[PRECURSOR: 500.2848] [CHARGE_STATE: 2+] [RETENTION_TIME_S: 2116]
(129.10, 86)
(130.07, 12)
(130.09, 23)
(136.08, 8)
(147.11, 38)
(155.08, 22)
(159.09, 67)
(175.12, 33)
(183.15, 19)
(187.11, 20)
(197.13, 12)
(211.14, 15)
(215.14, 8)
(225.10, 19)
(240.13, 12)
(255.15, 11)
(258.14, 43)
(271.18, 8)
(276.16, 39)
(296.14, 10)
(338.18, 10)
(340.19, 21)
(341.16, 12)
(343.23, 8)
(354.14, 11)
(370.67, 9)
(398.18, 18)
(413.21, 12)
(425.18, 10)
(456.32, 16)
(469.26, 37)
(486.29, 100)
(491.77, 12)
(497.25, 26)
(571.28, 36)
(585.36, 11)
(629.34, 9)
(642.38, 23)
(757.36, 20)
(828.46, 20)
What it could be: {"[Carbamyl]-KWGVPIEK": "99%"}
Mass error: +0.1 ppm; Explained intensity: 63%; Bonds covered: 6 of 7; Measured neutral mass: 998.555 Da
Ions assigned:
147.11 → y1
276.16 → y2
486.29 → y4
585.36 → y5
642.38 → y6
828.46 → y7
129.10 → y1-H2O
130.09 → y1-NH3
258.14 → y2-H2O
341.16 → b2-NH3
398.18 → b3-NH3
497.25 → b4-NH3
491.77 → prec-NH3^2
183.15 → int PI-CO
197.13 → int VP
211.14 → int PI
340.19 → int PIE
159.09 → Imm-W

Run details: The sample was obtained from Homo sapiens. Experimental condition: clinical group: histologically normal; time: adult; material: monocytes; extract: basic reversed-phase peptide fractionation; method: basic reversed-phase fractionation, LTQ Orbitrap Elite; fraction: 09. Proteolysis: trypsin. MS2 fragmentation method: HCD.